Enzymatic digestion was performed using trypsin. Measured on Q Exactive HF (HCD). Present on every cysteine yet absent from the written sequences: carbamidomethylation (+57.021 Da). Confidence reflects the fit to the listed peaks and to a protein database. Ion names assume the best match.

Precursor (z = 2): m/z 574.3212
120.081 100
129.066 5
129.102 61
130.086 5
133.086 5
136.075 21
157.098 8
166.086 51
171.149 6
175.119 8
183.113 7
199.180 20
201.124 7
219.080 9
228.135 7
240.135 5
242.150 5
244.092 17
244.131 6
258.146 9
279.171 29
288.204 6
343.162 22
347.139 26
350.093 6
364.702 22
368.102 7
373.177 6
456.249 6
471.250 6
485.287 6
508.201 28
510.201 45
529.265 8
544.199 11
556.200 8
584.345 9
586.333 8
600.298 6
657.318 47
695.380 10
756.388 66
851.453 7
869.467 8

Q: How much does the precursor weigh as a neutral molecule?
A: A neutral mass of 1146.628 Da follows from (m/z − 1.00728) × 2.

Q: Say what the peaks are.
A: y1 = 166.086; y2 = 279.171; b2 = 157.098; b5 = 529.265; b6 = 657.318; b7 = 756.388; b8 = 869.467; b8-H2O = 851.453; a2 = 129.102; a3 = 258.146; int(QV) = 228.135; int(DQ) = 244.092; int(KD) = 244.131; int(DQV) = 343.162; imm F = 120.081

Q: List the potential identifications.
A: GVEKDQVLLF
Chance of being right: 99%

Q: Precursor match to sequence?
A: The calculated m/z comes out at 574.3215, for an error of -0.5 ppm.

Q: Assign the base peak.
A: The peak at m/z 120.081 is the ion imm F, which here means the immonium ion of phenylalanine.